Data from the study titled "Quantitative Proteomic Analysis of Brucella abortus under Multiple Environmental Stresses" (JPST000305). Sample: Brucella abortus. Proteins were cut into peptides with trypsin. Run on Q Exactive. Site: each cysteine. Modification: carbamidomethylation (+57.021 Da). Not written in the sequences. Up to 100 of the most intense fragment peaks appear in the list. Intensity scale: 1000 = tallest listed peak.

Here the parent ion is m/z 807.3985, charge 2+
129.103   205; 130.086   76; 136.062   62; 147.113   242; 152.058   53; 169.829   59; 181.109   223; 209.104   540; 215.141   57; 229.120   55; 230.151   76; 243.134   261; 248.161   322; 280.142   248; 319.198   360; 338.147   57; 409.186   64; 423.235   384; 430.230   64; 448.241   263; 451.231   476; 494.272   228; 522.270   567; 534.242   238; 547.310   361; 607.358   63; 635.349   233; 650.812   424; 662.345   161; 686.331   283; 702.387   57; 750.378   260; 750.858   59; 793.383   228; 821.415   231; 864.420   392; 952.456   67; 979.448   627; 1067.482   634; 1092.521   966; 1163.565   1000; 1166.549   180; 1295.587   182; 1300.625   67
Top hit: LEAHALDAMDVEATK
Confidence: confident
PTMs: none
Theoretical neutral mass: 1612.7767 Da
Bonds covered: 14 of 14
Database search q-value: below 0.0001
Protein: Saccharopine dehydrogenase family protein (BruAb1_0361, Q57F24)
Residues: 60-74
Neutral mass: 1612.782 Da
Order not shown by the fragments: none
Fragment annotation: y1 at 147.113, y2 at 248.161, y3 at 319.198, y4 at 448.241, y5 at 547.310, y6 at 662.345, y7 at 793.383, y8 at 864.420, y9 at 979.448, y10 at 1092.521, y11 at 1163.565, y12 at 1300.625, y12++ at 650.812, y13++ at 686.331, y14++ at 750.858, b2 at 243.134, b4 at 451.231, b5 at 522.270, b6 at 635.349, b7 at 750.378, b8 at 821.415, b9 at 952.456, b10 at 1067.482, b10++ at 534.242, b11 at 1166.549, b12 at 1295.587, y1-H2O at 129.103, y1-NH3 at 130.086, y2-H2O at 230.151, y4-H2O at 430.230, a2 at 215.141, a4 at 423.235, a5 at 494.272, a6 at 607.358, AH-CO internal at 181.109, AH internal at 209.104, LD internal at 229.120, AHA internal at 280.142, EAH internal at 338.147, EAHA internal at 409.186